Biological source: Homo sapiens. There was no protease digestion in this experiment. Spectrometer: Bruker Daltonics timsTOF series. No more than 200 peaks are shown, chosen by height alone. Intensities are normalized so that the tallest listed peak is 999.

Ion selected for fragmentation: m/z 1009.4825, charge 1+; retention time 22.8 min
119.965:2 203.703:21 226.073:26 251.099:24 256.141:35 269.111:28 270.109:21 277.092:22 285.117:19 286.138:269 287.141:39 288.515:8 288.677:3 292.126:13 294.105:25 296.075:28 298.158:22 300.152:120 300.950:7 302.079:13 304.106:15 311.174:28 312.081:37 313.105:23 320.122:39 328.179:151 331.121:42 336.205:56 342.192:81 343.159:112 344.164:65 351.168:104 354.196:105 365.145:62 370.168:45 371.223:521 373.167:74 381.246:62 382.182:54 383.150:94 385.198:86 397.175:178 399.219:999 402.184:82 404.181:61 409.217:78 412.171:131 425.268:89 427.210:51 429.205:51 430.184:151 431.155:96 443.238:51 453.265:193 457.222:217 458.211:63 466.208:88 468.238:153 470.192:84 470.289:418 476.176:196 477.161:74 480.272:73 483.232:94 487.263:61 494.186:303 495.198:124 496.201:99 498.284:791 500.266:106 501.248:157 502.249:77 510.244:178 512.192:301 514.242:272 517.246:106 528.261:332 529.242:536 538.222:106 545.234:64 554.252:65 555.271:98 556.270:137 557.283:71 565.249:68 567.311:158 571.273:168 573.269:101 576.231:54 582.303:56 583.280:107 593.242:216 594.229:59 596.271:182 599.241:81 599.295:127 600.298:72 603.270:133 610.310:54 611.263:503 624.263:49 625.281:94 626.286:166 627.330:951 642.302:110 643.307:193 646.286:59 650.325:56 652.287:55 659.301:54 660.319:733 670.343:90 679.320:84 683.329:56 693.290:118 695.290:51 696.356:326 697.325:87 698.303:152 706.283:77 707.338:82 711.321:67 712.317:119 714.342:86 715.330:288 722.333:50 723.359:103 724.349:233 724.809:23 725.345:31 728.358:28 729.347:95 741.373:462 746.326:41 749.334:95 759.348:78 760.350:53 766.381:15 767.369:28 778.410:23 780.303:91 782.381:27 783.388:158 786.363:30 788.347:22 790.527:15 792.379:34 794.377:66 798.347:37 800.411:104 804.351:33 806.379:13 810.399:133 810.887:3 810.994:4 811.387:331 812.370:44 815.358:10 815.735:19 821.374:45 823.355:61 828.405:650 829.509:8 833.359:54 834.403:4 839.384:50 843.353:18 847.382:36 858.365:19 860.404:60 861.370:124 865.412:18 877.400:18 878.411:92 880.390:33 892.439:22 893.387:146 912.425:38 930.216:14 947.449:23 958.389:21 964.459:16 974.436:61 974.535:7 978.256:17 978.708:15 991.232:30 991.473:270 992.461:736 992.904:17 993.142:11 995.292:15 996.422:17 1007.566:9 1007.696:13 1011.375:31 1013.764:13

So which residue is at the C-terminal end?
Y, tyrosine.

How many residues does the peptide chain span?
Its length is 9 residues.

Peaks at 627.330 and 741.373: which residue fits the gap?
Delta = 114.043; match: asparagine (N) (residue mass 114.043).

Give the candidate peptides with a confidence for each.
1. VADLVENSY 99%

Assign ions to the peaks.
b4 399.219 | b6 627.330 | b5 498.284 | precursor-NH3 992.461 | b8 828.405 | a4 371.223 | y5 611.263 | b7 741.373 | a5 470.289 | b8-NH3 811.387 | y4-H2O 494.186 | y4 512.192 | precursor-H2O 991.473 | b3 286.138 | y6 724.349 | DLVE internal 457.222 | y5-H2O 593.242 | DLV internal 328.179 | VENS internal 430.184 | y8-NH3 893.387 | b8-H2O 810.399 | y4-H2O iso1 495.198 | ADL internal 300.152 | VEN internal 343.159 | a8 800.411 | b7-H2O 723.359 | y3 383.150 | b5-H2O 480.272 | y3-H2O 365.145 | y5-NH3 594.229 | y7 839.384 | y7-H2O 821.374 | ENS internal 331.121 | b3 iso1 287.141 | y6 iso1 725.345 | y2 269.111 | y2-H2O 251.099
Likely interfering peptide: TEAAAQAAYL/1 at m/z 1008.49, with b4 373.167 | b7 643.307 | b8 714.342 | y8 778.410 | b9 877.400